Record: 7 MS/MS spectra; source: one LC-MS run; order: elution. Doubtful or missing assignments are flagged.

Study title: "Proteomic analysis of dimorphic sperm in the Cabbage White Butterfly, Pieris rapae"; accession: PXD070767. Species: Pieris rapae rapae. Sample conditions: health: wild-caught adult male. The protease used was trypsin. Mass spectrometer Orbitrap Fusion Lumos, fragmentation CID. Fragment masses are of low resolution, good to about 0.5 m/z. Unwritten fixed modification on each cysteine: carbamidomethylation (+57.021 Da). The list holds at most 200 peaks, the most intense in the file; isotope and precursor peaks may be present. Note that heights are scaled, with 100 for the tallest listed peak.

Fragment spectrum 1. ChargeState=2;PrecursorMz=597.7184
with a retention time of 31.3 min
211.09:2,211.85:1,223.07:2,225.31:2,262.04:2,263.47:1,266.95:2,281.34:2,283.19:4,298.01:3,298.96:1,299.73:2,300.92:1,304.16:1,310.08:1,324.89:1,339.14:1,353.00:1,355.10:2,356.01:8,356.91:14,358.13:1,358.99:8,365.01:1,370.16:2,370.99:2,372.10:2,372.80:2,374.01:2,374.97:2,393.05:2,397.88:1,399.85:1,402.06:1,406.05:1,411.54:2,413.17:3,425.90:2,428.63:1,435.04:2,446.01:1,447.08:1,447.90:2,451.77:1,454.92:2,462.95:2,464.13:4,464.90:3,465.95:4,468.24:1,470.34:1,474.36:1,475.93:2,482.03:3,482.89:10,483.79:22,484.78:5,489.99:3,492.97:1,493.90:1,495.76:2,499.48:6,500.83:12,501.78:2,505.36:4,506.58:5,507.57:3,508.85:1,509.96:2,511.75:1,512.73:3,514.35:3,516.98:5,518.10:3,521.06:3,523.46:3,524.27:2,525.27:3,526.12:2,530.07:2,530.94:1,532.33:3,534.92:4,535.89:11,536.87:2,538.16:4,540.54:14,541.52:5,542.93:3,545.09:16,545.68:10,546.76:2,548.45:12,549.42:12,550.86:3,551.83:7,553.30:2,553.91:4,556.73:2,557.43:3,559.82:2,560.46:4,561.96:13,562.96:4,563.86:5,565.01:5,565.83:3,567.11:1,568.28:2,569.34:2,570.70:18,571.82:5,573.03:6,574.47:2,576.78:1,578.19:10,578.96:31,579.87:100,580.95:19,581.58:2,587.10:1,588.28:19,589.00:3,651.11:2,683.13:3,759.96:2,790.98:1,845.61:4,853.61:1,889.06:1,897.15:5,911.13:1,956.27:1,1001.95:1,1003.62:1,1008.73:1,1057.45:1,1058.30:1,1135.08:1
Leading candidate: HCDMSEEMR
Confidence: 35%
Interpreted peaks: b2 = 298.01, b3 = 413.17

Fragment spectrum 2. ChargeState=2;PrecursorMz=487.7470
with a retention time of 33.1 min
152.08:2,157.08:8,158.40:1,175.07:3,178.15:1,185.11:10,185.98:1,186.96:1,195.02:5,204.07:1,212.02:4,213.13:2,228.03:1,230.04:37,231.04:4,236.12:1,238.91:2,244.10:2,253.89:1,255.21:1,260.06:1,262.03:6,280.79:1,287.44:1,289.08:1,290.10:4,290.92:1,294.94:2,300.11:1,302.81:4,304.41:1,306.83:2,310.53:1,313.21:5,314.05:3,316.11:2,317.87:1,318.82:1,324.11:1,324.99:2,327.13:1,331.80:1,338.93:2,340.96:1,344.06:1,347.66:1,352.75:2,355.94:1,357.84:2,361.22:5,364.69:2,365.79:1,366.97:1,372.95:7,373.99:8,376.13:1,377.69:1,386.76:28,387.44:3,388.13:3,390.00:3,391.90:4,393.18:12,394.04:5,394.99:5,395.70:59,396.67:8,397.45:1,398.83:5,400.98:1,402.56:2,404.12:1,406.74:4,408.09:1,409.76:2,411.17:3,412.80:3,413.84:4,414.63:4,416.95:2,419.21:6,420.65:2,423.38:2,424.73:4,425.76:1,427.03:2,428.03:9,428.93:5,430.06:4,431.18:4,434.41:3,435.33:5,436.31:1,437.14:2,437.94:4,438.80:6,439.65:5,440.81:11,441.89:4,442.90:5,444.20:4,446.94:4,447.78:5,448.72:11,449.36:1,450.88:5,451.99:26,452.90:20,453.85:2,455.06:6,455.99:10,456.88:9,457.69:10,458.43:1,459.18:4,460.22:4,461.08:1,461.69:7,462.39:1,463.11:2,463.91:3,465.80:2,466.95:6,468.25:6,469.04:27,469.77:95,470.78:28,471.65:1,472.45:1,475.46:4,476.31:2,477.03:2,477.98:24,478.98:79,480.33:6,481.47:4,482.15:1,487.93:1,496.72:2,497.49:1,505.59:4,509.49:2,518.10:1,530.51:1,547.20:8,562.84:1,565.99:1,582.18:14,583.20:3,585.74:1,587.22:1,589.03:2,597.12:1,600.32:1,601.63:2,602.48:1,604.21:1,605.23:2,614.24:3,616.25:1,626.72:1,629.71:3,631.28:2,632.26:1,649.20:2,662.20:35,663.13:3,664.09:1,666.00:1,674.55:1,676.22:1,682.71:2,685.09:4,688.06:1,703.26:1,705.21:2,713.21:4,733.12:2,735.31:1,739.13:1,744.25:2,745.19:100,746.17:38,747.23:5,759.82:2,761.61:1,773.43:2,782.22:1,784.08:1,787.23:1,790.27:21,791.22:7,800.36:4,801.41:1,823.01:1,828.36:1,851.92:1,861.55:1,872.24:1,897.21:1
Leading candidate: ALQDGEVSR
Confidence: 75%
Interpreted peaks: a2 or y1-H2O = 157.08, y1 = 175.07, b2 = 185.11, y2 = 262.03, b3 = 313.21, y3 = 361.22, y7-H2O++ = 386.76, y7++ = 395.70, b4-NH3 = 411.17, b4 = 428.03, precursor-H2O++ = 478.98, y5 = 547.20, b6 = 614.24, y6 = 662.20, y6 13C = 663.13, b7 = 713.21, y7 = 790.27, y7 13C = 791.22, b8 = 800.36, b8 13C = 801.41

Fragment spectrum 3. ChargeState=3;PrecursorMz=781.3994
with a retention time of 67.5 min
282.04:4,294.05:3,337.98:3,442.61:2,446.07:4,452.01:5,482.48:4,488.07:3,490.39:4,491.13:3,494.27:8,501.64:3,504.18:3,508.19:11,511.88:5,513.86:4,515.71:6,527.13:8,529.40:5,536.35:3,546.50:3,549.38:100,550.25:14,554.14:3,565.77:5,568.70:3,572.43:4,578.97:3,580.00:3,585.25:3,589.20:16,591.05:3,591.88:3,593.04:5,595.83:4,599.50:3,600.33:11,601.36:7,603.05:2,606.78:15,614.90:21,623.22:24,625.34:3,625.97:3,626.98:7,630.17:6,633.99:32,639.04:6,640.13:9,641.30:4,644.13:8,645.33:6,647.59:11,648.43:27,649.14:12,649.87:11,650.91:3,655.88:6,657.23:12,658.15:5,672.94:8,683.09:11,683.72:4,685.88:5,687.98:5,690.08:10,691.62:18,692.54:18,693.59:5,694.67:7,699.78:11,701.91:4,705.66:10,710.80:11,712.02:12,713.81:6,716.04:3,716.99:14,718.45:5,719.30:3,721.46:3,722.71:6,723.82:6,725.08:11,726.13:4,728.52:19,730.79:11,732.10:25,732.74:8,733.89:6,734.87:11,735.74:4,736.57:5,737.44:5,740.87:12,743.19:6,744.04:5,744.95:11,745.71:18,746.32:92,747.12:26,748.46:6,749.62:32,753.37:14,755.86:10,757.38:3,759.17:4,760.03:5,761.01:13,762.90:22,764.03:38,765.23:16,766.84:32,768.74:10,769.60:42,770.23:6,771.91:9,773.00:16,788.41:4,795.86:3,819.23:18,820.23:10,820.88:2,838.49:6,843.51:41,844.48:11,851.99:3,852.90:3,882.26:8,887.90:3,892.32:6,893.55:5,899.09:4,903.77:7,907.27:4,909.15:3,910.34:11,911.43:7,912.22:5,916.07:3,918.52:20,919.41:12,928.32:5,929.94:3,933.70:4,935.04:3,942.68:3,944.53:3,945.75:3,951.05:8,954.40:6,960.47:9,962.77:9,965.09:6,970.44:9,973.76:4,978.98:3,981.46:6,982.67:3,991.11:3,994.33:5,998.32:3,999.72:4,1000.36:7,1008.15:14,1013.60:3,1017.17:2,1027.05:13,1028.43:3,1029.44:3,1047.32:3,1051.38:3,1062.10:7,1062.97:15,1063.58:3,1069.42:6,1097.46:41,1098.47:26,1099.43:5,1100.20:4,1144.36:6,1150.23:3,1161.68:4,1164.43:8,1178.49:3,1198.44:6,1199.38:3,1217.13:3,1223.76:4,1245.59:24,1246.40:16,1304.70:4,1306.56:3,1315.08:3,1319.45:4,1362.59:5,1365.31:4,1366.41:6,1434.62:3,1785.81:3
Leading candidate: NATNGAQPGVAYTPPPNLAPYTK
Confidence: 95%
Elemental formula: C105H160N28O33
Precursor error: +2.6 ppm
Share of listed intensity explained: 22%
Interpreted peaks: y4 = 508.19, y10++ = 549.38, b13++ = 623.22, b7 = 657.23, b7 13C = 658.15, y6 = 692.54, y6 13C = 693.59, y13++ = 716.99, y14++ = 766.84, b16++ = 768.74, y16++ = 843.51, b10 = 910.34, b10 13C = 911.43, b11 = 981.46, y10 = 1097.46, y10 13C = 1098.47, b13 = 1245.59, b13 13C = 1246.40

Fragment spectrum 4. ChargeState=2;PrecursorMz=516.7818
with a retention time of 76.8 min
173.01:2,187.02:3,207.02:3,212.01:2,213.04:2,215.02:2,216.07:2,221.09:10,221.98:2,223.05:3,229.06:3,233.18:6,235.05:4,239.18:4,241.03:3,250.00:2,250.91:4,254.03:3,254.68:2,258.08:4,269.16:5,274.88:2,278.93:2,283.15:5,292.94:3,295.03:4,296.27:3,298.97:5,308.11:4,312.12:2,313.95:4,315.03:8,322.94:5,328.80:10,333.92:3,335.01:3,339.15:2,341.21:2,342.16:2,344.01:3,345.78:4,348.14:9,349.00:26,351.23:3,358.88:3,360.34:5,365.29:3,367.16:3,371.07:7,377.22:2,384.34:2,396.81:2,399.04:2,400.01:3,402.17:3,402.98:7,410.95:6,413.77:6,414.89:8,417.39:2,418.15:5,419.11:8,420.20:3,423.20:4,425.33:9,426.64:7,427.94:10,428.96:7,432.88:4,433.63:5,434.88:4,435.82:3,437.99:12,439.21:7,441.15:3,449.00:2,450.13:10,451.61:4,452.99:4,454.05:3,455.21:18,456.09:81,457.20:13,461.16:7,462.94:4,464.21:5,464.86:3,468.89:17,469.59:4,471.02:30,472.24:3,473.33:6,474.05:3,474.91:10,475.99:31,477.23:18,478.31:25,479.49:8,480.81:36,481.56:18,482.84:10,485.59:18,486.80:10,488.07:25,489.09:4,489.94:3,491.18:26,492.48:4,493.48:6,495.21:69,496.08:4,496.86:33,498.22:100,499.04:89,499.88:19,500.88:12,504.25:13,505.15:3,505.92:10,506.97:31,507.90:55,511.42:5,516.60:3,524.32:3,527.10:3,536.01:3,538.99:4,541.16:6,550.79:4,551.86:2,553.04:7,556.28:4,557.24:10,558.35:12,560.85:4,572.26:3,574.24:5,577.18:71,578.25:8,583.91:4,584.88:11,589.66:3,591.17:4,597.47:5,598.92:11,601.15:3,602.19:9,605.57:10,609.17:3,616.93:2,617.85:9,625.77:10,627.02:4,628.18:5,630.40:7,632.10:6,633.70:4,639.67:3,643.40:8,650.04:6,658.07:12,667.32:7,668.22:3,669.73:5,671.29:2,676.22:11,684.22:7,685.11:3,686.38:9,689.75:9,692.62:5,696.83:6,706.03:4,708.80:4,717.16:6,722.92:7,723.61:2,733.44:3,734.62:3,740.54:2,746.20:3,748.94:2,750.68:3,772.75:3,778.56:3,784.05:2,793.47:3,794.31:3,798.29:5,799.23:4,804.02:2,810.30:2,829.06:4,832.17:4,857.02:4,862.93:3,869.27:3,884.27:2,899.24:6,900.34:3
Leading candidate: GTALLTQITD
Confidence: 25%
Interpreted peaks: y3 = 348.14, b5 = 456.09, b5 13C = 457.20, y4 = 475.99, precursor-H2O++ = 507.90, b6 = 557.24, y5 = 577.18, y5 13C = 578.25, b8 = 798.29

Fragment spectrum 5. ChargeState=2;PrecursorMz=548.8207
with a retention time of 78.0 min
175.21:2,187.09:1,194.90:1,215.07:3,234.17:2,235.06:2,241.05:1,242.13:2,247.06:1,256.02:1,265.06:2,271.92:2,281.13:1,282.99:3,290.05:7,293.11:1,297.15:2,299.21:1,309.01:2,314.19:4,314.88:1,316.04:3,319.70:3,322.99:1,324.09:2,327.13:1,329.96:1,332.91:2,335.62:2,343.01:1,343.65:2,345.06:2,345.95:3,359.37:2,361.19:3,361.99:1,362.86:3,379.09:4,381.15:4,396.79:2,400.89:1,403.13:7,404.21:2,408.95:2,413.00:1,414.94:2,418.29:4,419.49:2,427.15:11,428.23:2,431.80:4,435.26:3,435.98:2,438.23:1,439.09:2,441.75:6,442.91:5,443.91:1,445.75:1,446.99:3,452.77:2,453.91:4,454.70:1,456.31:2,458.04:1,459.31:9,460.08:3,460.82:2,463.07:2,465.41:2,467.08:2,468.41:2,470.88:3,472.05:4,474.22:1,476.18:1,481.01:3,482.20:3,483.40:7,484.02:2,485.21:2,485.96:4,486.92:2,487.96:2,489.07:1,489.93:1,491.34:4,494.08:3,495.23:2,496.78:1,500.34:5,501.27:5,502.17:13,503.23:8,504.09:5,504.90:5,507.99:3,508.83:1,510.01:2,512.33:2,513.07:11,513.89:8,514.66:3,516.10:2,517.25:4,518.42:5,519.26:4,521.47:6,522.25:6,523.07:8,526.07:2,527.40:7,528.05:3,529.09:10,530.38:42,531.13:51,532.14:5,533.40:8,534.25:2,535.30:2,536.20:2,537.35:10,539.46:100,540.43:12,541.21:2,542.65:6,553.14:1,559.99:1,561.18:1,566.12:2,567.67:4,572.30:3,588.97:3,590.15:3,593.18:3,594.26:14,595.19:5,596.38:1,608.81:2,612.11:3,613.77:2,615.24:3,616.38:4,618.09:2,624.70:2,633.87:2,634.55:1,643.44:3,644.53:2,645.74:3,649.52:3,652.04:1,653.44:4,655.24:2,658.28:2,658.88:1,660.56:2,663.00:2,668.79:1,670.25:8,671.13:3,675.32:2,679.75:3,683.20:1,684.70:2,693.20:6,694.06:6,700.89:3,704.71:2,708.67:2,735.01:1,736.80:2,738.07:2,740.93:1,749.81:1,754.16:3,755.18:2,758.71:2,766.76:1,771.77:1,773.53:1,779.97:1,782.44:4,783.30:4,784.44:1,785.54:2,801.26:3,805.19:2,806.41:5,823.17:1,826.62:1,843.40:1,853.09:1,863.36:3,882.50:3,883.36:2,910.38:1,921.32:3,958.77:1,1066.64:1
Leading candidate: no reliable match

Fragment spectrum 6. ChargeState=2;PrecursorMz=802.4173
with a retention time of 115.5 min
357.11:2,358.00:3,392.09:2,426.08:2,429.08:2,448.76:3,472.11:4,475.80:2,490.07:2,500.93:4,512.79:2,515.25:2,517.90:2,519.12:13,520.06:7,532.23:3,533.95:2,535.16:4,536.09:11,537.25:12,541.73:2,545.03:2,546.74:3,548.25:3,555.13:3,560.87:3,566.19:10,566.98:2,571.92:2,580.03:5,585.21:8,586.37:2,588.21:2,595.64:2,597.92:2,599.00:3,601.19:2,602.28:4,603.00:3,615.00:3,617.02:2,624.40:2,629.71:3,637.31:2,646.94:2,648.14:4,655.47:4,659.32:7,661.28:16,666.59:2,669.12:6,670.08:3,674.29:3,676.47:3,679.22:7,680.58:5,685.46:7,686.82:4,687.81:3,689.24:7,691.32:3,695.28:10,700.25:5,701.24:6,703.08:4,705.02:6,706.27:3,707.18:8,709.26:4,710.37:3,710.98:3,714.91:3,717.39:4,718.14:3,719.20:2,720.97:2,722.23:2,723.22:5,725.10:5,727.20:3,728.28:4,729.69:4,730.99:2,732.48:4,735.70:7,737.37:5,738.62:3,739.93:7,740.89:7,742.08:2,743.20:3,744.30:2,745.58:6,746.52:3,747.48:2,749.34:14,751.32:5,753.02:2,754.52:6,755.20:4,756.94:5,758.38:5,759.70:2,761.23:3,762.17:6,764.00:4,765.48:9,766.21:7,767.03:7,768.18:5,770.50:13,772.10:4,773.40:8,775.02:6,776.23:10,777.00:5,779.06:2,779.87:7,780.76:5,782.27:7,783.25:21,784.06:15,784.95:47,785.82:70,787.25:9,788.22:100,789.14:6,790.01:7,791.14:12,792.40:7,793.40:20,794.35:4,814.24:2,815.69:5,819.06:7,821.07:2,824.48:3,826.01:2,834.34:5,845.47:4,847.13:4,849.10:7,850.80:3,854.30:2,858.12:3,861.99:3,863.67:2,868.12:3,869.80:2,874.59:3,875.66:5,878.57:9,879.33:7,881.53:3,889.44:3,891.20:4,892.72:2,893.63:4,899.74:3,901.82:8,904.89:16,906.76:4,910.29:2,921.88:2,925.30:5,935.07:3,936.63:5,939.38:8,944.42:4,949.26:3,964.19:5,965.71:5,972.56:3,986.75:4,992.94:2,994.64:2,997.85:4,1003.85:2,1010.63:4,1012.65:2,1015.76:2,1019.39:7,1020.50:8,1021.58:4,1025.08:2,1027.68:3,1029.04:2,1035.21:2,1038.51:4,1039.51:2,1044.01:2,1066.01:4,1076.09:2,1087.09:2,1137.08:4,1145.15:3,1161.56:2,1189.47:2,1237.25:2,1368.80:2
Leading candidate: DLGDAIQVLIDFER
Confidence: 35%
Interpreted peaks: b5 = 472.11, y4 = 566.19, b6 = 585.21, b6 13C = 586.37, y5-H2O = 661.28, b7-H2O = 695.28, y6 = 792.40, precursor-H2O++ = 793.40, b10-H2O = 1020.50, b10 = 1038.51, b10 13C = 1039.51

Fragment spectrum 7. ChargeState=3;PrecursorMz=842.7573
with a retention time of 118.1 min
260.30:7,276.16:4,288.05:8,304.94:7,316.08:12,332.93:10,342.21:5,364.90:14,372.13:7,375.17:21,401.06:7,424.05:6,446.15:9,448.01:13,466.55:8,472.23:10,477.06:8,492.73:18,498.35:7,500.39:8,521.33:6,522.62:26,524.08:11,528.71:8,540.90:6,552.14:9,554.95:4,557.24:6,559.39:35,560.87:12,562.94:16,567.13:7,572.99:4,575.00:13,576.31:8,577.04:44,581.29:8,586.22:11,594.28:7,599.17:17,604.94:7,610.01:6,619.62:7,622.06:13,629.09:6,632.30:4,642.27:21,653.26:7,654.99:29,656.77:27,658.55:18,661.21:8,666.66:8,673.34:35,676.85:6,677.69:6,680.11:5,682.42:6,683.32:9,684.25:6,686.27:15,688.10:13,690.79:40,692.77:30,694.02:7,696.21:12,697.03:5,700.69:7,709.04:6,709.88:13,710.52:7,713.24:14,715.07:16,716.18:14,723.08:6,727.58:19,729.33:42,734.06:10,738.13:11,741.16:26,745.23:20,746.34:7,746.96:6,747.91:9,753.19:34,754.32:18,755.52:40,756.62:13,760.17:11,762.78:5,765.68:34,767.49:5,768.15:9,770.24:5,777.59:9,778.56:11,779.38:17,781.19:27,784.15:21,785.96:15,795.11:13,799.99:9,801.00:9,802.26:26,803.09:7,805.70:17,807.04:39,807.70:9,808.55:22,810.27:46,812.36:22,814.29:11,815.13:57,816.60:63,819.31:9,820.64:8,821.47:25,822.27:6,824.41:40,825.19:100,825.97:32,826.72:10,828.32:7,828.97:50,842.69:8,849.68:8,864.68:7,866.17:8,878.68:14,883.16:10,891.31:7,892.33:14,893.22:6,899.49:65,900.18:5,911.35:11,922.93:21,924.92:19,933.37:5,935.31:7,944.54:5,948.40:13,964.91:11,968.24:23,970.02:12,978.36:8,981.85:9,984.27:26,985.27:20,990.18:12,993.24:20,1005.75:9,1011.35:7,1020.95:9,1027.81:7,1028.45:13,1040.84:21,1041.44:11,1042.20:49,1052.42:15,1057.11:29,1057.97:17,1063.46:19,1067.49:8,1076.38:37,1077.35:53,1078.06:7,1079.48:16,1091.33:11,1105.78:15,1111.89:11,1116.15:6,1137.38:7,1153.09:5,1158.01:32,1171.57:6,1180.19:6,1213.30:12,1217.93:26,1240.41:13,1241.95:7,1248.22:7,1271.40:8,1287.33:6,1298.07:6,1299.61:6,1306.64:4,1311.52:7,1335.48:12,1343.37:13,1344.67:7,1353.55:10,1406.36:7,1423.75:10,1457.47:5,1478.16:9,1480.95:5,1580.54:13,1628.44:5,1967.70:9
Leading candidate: YCTFNDDIQGTAAVAVAGLLASLR
Confidence: 50%
Interpreted peaks: y2 = 288.05, y3 = 375.17, y4 = 446.15, y5 = 559.39, y14++ = 656.77, b5 = 686.27, y7 or b13++ = 729.33, b6-NH3 = 784.15, b15++ = 814.29, y9 = 899.49, y20++ = 978.36, b8-H2O = 1011.35, b21++ = 1076.38, b13 = 1457.47, b19 = 1967.70